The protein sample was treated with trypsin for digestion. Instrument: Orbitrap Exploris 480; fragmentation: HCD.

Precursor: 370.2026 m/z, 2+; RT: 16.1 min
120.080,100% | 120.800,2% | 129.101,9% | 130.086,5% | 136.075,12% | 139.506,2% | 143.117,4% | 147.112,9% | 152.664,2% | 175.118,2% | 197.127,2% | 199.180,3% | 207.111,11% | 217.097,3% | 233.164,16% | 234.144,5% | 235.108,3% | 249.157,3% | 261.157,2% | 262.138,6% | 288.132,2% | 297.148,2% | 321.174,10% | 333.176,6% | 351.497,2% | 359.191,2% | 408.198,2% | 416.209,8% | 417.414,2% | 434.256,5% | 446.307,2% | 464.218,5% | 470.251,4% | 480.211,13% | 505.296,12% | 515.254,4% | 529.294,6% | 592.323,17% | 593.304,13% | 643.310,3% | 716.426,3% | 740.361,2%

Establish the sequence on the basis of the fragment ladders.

The precursor's neutral mass is 738.391 Da, given m/z 370.2026 and charge 2+.

Take water plus a proton (19.018) as the start and read the y series from the C-terminus:
y1 147.112: +128.094 = K
y2 234.144: +87.032 = S
y3 321.174: +87.030 = S
y4 434.256: +113.082 = L/I
y5 505.296: +71.040 = A
y6 592.323: +87.027 = S
From the end of the y ladder to the whole peptide (MH+): 147.07 = F

b-ion series, N-terminus onward, starting at 1.007 (a proton):
b2 235.108: +234.101 = a gap that may be A + Y, or F + S, or H + P (this step gives no order)
b? 593.304: +358.196 = a gap, left open
Delta mass, final b ion to full peptide (MH+ minus water): 128.08 = K

The peptide that matches is FSAISSK, with a calculated mass of 738.391 Da. The mass differences alone cannot distinguish L from I.

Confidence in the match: 99%
Fragment ions: 120.080 [F immonium] | 129.101 [y1-H2O] | 130.086 [y1-NH3] | 147.112 [y1] | 207.111 [a2] | 217.097 [b2-H2O] | 234.144 [y2] | 235.108 [b2] | 288.132 [b3-H2O] | 321.174 [y3] | 359.191 [int(SAIS)] | 434.256 [y4] | 505.296 [y5] | 592.323 [y6] | 593.304 [b6]